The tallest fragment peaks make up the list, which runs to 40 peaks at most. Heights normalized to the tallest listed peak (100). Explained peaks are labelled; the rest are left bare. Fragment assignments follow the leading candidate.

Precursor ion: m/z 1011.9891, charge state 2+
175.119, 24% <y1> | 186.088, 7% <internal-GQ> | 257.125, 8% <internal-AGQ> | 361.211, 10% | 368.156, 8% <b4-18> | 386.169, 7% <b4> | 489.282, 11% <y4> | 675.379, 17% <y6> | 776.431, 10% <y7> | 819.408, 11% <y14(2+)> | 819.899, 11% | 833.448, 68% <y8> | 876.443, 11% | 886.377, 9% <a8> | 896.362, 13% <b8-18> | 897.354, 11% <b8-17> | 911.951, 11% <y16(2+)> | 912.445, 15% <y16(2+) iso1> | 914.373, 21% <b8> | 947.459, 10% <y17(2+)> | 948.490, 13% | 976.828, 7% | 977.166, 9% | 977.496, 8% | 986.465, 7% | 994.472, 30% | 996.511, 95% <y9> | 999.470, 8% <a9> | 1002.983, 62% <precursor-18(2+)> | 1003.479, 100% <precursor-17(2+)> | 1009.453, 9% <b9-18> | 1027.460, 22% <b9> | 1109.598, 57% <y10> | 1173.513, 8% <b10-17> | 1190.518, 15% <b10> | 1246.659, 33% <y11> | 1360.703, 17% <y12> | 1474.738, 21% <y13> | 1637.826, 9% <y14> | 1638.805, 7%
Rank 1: EAGQYNNHLYGTSVQSVR
Certainty: 99%
Lower-ranked matches: none close
Mods: none; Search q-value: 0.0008; Taxon: Homo sapiens

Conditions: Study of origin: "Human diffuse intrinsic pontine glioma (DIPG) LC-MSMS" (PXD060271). The sample analysed here came from Homo sapiens. Sample conditions: material: cells; extract: anti-Flag immunoprecipitation. Enzymatic digestion was performed using trypsin. Data were collected with HCD fragmentation on Q Exactive HF.